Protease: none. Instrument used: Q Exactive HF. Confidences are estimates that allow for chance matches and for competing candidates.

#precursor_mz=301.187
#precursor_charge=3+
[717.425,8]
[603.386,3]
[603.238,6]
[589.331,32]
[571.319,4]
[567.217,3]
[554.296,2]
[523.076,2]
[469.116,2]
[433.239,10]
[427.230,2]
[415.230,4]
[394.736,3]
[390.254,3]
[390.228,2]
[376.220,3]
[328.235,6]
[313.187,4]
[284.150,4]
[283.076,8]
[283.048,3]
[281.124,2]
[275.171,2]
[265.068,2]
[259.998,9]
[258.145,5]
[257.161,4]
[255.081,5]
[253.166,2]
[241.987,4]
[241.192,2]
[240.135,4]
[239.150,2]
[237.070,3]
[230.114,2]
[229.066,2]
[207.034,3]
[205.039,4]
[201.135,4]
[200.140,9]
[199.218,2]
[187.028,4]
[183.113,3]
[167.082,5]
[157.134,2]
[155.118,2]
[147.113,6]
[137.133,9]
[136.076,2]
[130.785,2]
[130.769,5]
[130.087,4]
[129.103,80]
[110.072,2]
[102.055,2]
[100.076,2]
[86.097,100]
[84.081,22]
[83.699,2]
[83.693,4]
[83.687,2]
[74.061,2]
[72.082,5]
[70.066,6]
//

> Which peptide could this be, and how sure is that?
IAKGVGTQK
Assignment confidence: very strong, 99%
Competing matches: none

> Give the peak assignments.
147.113 y(1)
74.061 y(1)++
275.171 y(2)
376.220 y(3)
433.239 y(4)
589.331 y(6)
717.425 y(7)
394.736 y(8)++
129.103 y(1)-H2O
130.087 y(1)-NH3
257.161 y(2)-H2O
258.145 y(2)-NH3
415.230 y(4)-H2O
571.319 y(6)-H2O
157.134 a(2)
200.140 int(AK)
230.114 int(TQ)
72.082 immonium V
84.081 immonium K-NH3
86.097 immonium L/I

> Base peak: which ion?
The peak at m/z 86.097 is immonium L/I: the immonium ion of leucine or isoleucine.

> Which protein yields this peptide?
Protein DDI1 homolog 2 (DDI2, Q5TDH0), residues 281 to 289.

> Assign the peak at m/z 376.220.
Identity of m/z 376.220: y(3) - the last 3 residues (TQK), charge 1+.

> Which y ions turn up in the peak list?
y1, y2, y3, y4, y6, y7 and y8.